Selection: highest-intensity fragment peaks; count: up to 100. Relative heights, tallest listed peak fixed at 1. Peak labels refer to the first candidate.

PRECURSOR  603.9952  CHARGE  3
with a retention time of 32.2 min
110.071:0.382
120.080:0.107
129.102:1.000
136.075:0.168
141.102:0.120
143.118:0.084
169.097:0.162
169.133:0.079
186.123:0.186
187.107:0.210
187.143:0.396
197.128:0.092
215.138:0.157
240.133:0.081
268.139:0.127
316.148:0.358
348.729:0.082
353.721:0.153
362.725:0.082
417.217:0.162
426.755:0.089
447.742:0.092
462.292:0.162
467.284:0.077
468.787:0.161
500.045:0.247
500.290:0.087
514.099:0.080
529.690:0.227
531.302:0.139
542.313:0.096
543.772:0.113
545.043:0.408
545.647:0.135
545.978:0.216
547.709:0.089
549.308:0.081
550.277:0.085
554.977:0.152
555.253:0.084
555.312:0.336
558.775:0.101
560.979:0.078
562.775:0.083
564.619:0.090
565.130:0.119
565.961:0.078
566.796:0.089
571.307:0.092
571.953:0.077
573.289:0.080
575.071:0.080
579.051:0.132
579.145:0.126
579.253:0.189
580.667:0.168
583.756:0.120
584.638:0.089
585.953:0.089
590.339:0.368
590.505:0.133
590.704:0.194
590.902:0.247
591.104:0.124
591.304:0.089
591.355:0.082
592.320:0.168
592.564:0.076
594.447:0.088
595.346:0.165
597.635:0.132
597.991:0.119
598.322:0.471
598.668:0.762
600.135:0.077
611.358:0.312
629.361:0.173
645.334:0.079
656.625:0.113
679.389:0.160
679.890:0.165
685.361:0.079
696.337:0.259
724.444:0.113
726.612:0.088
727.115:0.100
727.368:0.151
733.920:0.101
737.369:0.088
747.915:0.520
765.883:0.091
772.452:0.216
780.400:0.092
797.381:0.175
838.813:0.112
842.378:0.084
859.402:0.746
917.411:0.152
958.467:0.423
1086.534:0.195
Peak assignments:
316.148  y_3 +PAE
696.337  y_6 +SRH
859.402  y_7 +Y
958.467  y_8 +V
1086.534  y_9 +Q
543.772  y_9++
611.358  b_5
724.444  b_6 +I
362.725  b_6++
426.755  b_7++ +Q
679.389  b_11++
747.915  b_12++ +H
591.304  y_5-H2O
842.378  y_7-NH3
268.139  b_2-NH3
353.721  b_6-H2O++
467.284  b_8-H2O++
549.308  b_9-NH3++
597.991  precursor-H2O+++
598.322  precursor-NH3+++
110.071  Imm-H
136.075  Imm-Y
679.890  b_11++ M+1
Suggested sequence: QRTPKIQVYSRHPAE
Estimated probability: 99%
Calculated mass: 1808.9646 Da | Share of listed intensity explained: 31% | Bonds covered: 7 of 14 | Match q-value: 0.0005 | From protein: Beta-2-microglobulin (B2M, P61769) | Protein's organism: Homo sapiens | Observed mass: 1808.964 Da | Order not fixed by the main ion series: Q1-K5, S10-R11, P13-E15

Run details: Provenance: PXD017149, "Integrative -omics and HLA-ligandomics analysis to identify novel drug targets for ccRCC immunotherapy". The sample material stems from Homo sapiens. Peptides analyzed as is, no protease digest. Fragmentation: HCD; instrument: LTQ Orbitrap.